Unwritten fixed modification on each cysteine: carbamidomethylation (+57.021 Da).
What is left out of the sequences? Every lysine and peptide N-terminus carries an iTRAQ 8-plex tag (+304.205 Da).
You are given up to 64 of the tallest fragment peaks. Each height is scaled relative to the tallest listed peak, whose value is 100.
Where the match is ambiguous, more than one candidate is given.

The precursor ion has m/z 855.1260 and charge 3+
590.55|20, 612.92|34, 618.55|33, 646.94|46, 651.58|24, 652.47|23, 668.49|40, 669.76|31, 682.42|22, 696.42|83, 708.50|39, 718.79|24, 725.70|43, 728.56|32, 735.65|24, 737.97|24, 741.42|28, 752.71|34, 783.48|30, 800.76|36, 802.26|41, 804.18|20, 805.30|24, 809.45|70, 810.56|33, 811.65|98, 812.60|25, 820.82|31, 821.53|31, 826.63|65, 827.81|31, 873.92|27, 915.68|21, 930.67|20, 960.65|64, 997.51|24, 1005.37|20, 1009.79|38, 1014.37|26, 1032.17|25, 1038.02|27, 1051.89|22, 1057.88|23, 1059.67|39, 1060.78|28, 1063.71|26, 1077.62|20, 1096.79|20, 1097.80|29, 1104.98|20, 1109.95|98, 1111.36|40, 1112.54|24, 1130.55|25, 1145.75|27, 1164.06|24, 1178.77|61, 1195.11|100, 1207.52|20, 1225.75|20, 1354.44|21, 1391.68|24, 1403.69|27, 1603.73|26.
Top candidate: EGIQAEFVGGVLVCNNQVAVR
Probability: 0.90
Competing matches: -
Molecular formula: C104[13C]7H183N32[15N]O34S; Theoretical neutral mass: 2562.3531 Da; Intensity explained: 26%; From protein: Cleavage and polyadenylation specificity factor subunit 2 (Cpsf2, A0A0G2KA08); Residues: 749-769; Measured neutral mass: 2562.356 Da
Fragment matches:
y7: 800.76
y8: 960.65
y9: 1059.67
b8: 1178.77
b10^2: 646.94
b11: 1391.68
b11^2: 696.42
b19^2: 1145.75
b20^2: 1195.11
y6-H2O: 668.49
b6-NH3: 915.68
b15-H2O^2: 930.67

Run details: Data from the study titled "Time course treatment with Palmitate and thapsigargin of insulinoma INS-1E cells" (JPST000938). The sample was prepared from Rattus rattus. Sample conditions: material: INS-1E insulinoma cells; strain: INS-1E. enzyme=trypsin. Spectra were recorded on LTQ Orbitrap Velos using CID fragmentation. Fragment tolerance: 0.5 m/z.